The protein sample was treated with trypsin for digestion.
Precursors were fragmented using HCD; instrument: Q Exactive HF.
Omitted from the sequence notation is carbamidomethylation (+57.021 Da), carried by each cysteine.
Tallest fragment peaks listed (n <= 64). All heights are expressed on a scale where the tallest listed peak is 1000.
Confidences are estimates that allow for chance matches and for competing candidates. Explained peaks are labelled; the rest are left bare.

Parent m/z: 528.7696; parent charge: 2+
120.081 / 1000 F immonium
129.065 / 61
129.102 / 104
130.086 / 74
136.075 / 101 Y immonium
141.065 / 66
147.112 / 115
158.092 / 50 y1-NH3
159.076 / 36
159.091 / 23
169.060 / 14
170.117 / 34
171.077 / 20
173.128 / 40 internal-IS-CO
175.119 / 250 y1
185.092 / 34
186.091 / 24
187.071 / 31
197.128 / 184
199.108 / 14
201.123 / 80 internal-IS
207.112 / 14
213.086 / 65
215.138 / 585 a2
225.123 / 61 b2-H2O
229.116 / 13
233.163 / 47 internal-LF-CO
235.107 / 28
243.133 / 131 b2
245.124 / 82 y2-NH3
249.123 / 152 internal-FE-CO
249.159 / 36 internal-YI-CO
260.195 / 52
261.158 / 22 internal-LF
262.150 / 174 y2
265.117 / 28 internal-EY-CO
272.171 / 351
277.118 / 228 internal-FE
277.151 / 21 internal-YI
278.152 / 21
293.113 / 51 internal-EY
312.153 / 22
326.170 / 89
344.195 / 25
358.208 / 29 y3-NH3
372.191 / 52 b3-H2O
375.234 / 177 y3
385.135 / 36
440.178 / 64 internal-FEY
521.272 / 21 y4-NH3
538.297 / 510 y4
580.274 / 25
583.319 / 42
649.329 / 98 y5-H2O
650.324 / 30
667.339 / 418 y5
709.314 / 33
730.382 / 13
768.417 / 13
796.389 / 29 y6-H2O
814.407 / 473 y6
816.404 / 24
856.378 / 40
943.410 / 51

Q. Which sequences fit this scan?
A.
1. ELFEYISR (99%)

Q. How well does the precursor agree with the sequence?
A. m/z calculated: 528.7717. Resulting error: -3.9 ppm.

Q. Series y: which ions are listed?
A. y1, y2, y3, y4, y5 and y6.

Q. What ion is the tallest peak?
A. The peak at m/z 120.081 is assigned to F immonium, which represents the immonium ion of phenylalanine.